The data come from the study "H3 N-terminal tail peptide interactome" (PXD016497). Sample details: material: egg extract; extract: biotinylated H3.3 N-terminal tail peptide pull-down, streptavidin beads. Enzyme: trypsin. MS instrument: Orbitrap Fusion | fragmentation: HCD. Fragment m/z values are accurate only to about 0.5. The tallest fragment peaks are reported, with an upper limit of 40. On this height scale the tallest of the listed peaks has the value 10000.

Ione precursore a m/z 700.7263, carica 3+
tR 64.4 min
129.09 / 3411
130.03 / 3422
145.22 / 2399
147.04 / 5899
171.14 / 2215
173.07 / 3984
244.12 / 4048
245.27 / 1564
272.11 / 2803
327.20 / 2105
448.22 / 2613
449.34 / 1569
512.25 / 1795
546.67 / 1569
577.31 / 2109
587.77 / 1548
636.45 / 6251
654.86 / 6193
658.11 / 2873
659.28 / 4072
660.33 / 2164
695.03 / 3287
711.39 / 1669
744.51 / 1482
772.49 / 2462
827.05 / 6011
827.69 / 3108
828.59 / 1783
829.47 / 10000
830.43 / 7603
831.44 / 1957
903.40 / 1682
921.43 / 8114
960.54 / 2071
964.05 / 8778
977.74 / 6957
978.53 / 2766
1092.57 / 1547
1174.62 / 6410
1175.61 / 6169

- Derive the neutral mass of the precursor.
  The value is 2099.157 Da, the product of (m/z − 1.00728) and 3.

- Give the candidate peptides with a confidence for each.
  * ERIIFIGPPSSAIRDMGIK - confident

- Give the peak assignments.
  147.04 -> y1 | 448.22 -> y4 | 903.40 -> y8 | 1174.62 -> y11 | 587.77 -> y11²⁺ | 636.45 -> y12²⁺ | 659.28 -> b5 | 772.49 -> b6 | 829.47 -> b7 | 827.05 -> b15²⁺ | 921.43 -> b17²⁺ | 977.74 -> b18²⁺ | 129.09 -> y1-H2O | 1092.57 -> b10-H2O | 744.51 -> a6 | 512.25 -> b4 or b9²⁺ | 695.03 -> precursor-H2O³⁺ | 660.33 -> b5 M+1

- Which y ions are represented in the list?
  y1, y4, y8, y11 and y12.

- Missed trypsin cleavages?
  2 missed, following R2 and R14.

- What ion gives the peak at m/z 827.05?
  Identity of m/z 827.05: b15²⁺ - the first 15 residues (ERIIFIGPPSSAIRD), charge 2+.

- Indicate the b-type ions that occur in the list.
  b5, b6, b7, b15, b17 and b18.